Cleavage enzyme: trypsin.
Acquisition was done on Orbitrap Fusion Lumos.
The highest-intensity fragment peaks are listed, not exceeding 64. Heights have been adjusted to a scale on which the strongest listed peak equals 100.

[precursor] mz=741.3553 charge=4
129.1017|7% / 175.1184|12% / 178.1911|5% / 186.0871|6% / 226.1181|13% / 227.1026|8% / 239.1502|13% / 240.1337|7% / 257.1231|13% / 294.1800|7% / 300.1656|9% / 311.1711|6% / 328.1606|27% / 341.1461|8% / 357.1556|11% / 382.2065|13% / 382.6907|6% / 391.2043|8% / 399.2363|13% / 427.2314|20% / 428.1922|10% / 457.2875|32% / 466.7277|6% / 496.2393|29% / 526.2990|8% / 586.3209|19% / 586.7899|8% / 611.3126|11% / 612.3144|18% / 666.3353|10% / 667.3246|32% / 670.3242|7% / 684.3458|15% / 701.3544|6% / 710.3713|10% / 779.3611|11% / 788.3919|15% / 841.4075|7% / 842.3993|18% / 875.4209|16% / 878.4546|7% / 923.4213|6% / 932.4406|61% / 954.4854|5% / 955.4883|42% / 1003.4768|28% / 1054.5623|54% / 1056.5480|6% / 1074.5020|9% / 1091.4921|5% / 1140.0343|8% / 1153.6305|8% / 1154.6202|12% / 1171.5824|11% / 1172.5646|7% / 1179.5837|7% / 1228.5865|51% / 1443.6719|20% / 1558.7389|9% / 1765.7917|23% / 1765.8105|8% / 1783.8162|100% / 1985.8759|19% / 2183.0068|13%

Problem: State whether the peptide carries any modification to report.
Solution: None.

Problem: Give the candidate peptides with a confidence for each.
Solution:
1. QKPQMAPPVSDPENSQGPAAGSSDEPGKR (99%)

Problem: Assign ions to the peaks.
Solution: 175.12: y1, 226.12: int PQ, 227.10: int PE, 239.15: b2-H2O, 240.13: b2-NH3, 294.18: int PPV, 341.15: int PEN, 357.16: int PQM, 382.69: b7-NH3++, 391.20: b7++, 428.19: int PQMA, 457.29: y4, 466.73: y9++, 496.24: int PPVSD, 586.32: y5, 666.34: b6-H2O, 667.32: b6-NH3, 670.32: y14-NH3++, 684.35: b6, 701.35: y6, 779.36: y16++, 788.39: y7, 875.42: y8, 878.45: b8, 932.44: y9, 1003.48: y10, 1074.50: y11, 1091.49: y22++, 1140.03: y23++, 1171.58: y12, 1179.58: b11, 1228.59: y13, 1443.67: y15, 1765.81: y18-H2O, 1783.82: y18, 1985.88: y20
Likely also present: AGGAAVVITEPEHTK/2 at m/z 740.39, with 186.09: b3, 257.12: b4, 328.16: b5, 427.23: b6, 526.30: b7, 611.31: y5, 841.41: y7, 954.49: y8